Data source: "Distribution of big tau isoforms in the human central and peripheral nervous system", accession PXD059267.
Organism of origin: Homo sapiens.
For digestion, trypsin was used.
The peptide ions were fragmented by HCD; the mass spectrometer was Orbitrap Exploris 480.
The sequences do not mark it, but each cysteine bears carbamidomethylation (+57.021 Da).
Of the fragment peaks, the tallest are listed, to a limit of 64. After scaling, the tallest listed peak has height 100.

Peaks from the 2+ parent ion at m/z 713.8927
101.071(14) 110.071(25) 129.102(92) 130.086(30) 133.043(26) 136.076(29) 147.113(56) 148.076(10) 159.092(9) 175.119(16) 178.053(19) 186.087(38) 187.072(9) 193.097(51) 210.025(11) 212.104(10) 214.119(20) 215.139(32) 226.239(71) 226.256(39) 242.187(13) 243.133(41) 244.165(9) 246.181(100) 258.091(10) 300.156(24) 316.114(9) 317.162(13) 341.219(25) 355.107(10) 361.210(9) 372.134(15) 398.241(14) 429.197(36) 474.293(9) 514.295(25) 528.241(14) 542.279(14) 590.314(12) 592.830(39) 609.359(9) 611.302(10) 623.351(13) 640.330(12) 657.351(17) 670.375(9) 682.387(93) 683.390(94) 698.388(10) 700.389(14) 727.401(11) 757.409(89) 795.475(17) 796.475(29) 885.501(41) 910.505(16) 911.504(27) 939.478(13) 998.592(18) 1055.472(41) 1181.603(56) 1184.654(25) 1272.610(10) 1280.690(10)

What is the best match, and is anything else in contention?
LEGELKGPELDVK - 0.99

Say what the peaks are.
- y_2, 246.181
- y_1-H2O, 129.102
- y_7, 757.409
- y_1, 147.113
- b_11, 1181.603
- b_2, 243.133
- y_8, 885.501
- y_11²⁺, 592.830
- b_4, 429.197
- a_2, 215.139
- y_1-NH3, 130.086
- y_11, 1184.654
- b_3, 300.156
- y_9, 998.592
- y_12²⁺, 657.351
- y_6, 700.389
- b_5, 542.279
- internal-LK, 242.187
- b_7, 727.401
- y_3, 361.210
- internal-EGE, 316.114
- internal-EG, 187.072
- b_6, 670.375
- y_4, 474.293

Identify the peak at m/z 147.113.
Peak m/z 147.113 -> y_1: the last residue (K), charge 1+.

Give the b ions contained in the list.
b2, b3, b4, b5, b6, b7 and b11.

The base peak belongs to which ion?
m/z 246.181 is y_2: the last 2 residues (VK), charge 1+.